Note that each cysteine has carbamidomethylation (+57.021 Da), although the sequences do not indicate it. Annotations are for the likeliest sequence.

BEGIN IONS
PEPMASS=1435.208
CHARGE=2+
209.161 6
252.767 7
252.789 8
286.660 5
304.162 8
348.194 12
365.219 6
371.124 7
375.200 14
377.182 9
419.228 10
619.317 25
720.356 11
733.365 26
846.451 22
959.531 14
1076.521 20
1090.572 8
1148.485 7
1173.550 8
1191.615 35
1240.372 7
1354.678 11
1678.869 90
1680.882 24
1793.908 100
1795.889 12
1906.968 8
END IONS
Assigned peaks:
304.162	y2
375.200	y3
733.365	y6
846.451	y7
959.531	y8
1090.572	y9
1191.615	y10
1354.678	y11
1678.869	y14
1793.908	y15
1906.968	y16
348.194	b3
419.228	b4
619.317	b6
720.356	b7
1076.521	b10
1173.550	b11-H2O
Match: AIYAAETENIDPNLYTMLLNMLAER [0.99]
Modifications: none | Calculated mass: 2868.4038 Da | Explained intensity: 81% | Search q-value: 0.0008 | Residues whose order the peaks leave open: A1-Y3, A5-E6, E8-N9, P12-L14, N20-L22, E24-R25

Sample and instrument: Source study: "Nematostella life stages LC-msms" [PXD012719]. The sample was sourced from Nematostella vectensis. Protease for the digest: trypsin. The data come from Q Exactive. Charge deconvolution was applied to those fragments whose charge was readable.